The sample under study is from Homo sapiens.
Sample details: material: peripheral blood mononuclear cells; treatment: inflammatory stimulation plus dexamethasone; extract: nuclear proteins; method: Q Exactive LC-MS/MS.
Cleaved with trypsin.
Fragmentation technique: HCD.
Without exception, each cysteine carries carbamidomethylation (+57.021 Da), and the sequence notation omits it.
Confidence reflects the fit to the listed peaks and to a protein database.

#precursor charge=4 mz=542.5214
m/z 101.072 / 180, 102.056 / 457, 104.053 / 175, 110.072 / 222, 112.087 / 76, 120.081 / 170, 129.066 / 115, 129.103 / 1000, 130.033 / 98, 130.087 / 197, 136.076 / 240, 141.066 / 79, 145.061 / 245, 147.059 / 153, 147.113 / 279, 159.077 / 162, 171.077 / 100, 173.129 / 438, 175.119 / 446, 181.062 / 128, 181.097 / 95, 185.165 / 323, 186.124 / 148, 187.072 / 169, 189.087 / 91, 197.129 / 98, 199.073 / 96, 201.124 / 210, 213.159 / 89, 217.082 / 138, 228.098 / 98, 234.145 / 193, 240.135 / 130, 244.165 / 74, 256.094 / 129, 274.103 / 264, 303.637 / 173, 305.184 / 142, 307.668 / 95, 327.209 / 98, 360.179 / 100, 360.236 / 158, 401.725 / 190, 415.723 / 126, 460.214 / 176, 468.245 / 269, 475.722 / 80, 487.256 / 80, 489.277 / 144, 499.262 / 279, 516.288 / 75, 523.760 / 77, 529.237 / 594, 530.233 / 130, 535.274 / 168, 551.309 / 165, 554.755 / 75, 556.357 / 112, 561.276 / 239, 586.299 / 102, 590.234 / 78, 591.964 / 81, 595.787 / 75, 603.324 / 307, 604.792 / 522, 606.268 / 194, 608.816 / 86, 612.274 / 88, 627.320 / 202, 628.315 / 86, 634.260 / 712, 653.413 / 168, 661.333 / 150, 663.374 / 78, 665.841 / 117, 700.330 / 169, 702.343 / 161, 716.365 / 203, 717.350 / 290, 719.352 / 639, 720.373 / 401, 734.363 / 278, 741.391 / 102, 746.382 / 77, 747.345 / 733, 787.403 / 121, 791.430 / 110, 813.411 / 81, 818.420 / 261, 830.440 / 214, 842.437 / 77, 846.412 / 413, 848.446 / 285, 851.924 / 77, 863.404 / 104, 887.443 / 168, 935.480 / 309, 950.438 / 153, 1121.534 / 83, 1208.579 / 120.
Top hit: (+42.01)-SKDTCIVISGESGAGKTEASK
Reliability: 99%
Modifications: acetylation on the N-terminus | Elemental formula: C88H151N25O36S | Calculated mass: 2166.0474 Da | Mass error: +4.2 ppm | From protein: Unconventional myosin-Id (MYO1D, O94832) | Observed mass: 2166.056 Da
Peak labels: {"a1": 102.06, "y1-H2O": 129.10, "y1-NH3": 130.09, "y1": 147.11, "y2": 234.15, "b2-H2O": 240.14, "int SGE-H2O": 256.09, "int SGE": 274.10, "y3": 305.18, "y9-H2O(2+)": 415.72, "y10(2+)": 468.25, "b9(2+)": 523.76, "y5": 535.27, "y12(2+)": 561.28, "y13-H2O(2+)": 595.79, "y13(2+)": 604.79, "b5": 634.26, "y14(2+)": 661.33, "y6": 663.37, "y15-NH3(2+)": 702.34, "b6": 747.35, "y8": 791.43, "y9-H2O": 830.44, "b7": 846.41, "y9": 848.45, "y10": 935.48, "y12": 1121.53, "y13": 1208.58}